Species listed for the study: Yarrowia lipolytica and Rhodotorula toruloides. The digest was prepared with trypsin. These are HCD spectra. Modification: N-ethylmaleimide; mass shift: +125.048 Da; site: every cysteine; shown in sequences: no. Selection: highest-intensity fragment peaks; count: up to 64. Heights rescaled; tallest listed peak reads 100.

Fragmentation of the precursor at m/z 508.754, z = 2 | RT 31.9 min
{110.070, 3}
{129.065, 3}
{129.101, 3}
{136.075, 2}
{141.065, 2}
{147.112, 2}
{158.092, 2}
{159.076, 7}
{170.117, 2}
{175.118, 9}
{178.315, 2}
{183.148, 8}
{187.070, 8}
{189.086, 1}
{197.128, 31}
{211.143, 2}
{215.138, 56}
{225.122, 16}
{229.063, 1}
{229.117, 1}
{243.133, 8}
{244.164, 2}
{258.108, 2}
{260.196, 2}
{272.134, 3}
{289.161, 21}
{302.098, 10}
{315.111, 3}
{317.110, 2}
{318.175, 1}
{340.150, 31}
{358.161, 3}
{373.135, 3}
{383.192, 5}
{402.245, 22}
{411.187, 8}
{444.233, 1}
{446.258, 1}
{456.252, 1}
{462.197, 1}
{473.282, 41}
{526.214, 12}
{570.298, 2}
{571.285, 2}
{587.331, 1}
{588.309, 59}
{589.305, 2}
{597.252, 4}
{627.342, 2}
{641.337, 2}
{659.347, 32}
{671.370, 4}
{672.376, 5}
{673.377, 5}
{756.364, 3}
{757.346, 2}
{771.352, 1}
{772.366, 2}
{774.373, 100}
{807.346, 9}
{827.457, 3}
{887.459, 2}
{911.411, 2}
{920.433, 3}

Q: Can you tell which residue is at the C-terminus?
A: R, that is, arginine.

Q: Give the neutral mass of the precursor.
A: Result 1015.493 Da; calc: (m/z − 1.00728) × 2.

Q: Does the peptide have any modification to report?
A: No reportable modification.

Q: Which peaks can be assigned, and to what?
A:
y(1)+ +R 175.118
y(2)+ +N 289.161
y(3)+ +I 402.245
y(4)+ +A 473.282
y(5)+ +D 588.309
y(6)+ +A 659.347
y(7)+ +D 774.373
y(8)+ +I 887.459
y(8)++ 444.233
b(2)+ +EI 243.133
b(3)+ +D 358.161
y(1)-NH3+ 158.092
y(2)-NH3+ 272.134
y(4)-NH3+ 456.252
y(5)-H2O+ 570.298
y(5)-NH3+ 571.285
y(6)-H2O+ 641.337
y(7)-H2O+ 756.364
y(7)-NH3+ 757.346
b(2)-H2O+ 225.122
b(3)-H2O+ 340.150
b(4)-H2O+ 411.187
b(5)-H2O+ 526.214
b(6)-H2O+ 597.252
a(2)+ 215.138
internal DA-CO 159.076
internal DA 187.070
internal ID 229.117
internal ADA 258.108
internal DAD 302.098
internal DADA 373.135

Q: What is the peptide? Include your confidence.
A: EIDADAINR
Reliability: 0.99

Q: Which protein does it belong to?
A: FACT complex subunit (Rt10032_c17g5811, A0A511KQK0, Rhodotorula toruloides), residues 508 to 516; the same sequence is also encoded elsewhere (other genes: 3).

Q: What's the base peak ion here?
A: Identity of m/z 774.373: y(7)+ - the last 7 residues (DADAINR), charge 1+.

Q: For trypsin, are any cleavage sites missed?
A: No missed sites.